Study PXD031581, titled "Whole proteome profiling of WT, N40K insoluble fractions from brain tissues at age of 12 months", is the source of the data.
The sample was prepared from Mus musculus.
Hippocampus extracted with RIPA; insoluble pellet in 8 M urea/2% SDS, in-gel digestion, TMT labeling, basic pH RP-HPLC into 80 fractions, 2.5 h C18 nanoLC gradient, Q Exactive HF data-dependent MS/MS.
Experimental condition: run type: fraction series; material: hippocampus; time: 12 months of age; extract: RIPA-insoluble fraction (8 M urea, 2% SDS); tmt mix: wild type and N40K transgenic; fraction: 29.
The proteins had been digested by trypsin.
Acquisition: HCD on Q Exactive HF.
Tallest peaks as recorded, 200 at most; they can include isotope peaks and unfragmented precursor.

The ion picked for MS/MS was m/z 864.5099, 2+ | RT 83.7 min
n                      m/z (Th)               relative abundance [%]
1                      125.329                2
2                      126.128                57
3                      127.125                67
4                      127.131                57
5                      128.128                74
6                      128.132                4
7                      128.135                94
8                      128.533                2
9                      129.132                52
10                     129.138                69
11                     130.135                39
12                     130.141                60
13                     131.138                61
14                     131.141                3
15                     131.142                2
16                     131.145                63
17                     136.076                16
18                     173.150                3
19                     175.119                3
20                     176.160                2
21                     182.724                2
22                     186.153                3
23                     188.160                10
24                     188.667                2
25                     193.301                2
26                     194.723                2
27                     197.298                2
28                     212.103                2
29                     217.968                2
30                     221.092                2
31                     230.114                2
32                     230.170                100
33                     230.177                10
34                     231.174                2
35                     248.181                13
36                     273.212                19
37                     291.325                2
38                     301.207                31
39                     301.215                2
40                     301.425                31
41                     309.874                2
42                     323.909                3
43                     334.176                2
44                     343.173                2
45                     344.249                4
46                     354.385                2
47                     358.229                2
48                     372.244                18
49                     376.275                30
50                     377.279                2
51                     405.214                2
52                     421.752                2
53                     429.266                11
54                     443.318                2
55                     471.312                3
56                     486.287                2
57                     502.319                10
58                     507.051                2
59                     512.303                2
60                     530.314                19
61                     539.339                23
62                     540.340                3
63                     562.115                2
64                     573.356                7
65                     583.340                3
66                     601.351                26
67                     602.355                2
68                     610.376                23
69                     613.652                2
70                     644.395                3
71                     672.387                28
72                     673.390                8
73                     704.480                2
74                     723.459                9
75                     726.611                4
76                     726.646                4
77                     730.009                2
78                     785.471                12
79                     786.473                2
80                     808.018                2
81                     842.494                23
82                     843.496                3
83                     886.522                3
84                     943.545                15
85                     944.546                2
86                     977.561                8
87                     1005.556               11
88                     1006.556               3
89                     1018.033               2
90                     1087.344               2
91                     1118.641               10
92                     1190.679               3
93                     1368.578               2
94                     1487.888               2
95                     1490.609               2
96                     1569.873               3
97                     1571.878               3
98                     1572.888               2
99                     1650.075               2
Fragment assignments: [(126.128, "tag reporter"), (127.125, "tag reporter"), (127.131, "tag reporter"), (128.128, "tag reporter"), (128.132, "tag reporter"), (128.135, "tag reporter"), (129.132, "tag reporter"), (129.138, "tag reporter"), (130.135, "tag reporter"), (130.141, "tag reporter"), (131.138, "tag reporter"), (131.141, "tag reporter"), (131.142, "tag reporter"), (131.145, "tag reporter"), (136.076, "immonium Y"), (212.103, "internal AGT-H2O"), (221.092, "internal GY"), (230.114, "internal AGT"), (230.170, "cleaved tag"), (231.174, "cleaved tag iso1"), (273.212, "a1"), (301.207, "b1"), (334.176, "internal LGY"), (344.249, "a2"), (372.244, "b2"), (376.275, "y1"), (377.279, "y1 iso1"), (405.214, "internal ALGY"), (429.266, "b3"), (502.319, "a4"), (512.303, "b4-H2O"), (530.314, "b4"), (539.339, "y2"), (540.340, "y2 iso1"), (573.356, "a5"), (583.340, "b5-H2O"), (601.351, "b5"), (602.355, "b5 iso1"), (610.376, "y3"), (644.395, "a6"), (672.387, "b6"), (673.390, "b6 iso1"), (723.459, "y4"), (785.471, "b7"), (786.473, "b7 iso1"), (842.494, "b8"), (843.496, "b8 iso1"), (886.522, "y5"), (943.545, "y6"), (944.546, "y6 iso1"), (977.561, "a9"), (1005.556, "b9"), (1006.556, "b9 iso1"), (1118.641, "b10")]
Peptide: [+229.1629]-AAGTAALGYLAYK[+229.1629]
Conf.: secure, 99%
Alternatives: none close
Modified residues: a TMT 6/10/11-plex tag on the N-terminus and a TMT 6/10/11-plex tag on K13; Monoisotopic mass: 1727.0024 Da; Precursor error: +1.7 ppm; Intensity explained: 89%; Cleavages seen: 12 of 12; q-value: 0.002; Protein match: CDGSH iron-sulfur domain-containing protein 1 (Cisd1, Q91WS0); Organism: Mus musculus